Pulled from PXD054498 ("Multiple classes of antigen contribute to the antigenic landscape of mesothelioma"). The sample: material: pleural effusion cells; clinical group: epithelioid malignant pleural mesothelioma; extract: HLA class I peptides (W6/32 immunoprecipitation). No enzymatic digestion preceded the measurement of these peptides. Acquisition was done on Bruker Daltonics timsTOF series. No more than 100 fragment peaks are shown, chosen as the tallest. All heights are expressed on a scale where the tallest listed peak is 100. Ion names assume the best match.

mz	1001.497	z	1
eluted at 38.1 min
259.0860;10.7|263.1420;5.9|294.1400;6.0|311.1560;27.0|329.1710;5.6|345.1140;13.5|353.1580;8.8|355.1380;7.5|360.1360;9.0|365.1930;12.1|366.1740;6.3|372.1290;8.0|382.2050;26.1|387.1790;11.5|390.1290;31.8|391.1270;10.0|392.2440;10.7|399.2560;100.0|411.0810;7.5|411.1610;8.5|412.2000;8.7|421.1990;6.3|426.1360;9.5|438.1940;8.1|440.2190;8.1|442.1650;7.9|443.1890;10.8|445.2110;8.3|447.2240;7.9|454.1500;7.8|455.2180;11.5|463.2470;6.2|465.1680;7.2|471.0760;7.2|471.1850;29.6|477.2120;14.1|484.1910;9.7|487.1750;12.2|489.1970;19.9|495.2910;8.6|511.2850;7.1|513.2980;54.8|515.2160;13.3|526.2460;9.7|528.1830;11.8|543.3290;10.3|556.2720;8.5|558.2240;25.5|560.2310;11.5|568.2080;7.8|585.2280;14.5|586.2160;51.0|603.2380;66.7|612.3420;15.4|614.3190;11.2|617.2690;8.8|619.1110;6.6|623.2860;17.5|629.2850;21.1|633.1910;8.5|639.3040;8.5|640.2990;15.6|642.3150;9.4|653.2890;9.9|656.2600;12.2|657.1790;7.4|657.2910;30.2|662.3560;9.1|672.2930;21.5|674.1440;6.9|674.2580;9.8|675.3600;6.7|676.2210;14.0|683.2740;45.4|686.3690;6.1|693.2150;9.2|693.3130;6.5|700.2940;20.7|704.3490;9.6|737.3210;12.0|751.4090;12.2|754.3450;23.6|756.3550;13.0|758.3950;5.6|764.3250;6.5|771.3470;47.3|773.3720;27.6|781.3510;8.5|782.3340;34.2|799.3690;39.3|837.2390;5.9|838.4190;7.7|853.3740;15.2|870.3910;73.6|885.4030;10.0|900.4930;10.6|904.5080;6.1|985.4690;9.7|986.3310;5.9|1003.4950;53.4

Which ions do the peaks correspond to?
y4 = 399.2560, y5 = 513.2980, b3 = 390.1290, b4 = 489.1970, b5 = 603.2380, b6 = 700.2940, b8 = 870.3910, b4-H2O = 471.1850, b5-H2O = 585.2280, b5-NH3 = 586.2160, b7-H2O = 781.3510, b7-NH3 = 782.3340, b8-NH3 = 853.3740, a6 = 672.2930, int. NPVA = 382.2050, b3 13C = 391.1270

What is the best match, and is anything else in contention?
#1 EEMVNPVAL (secure)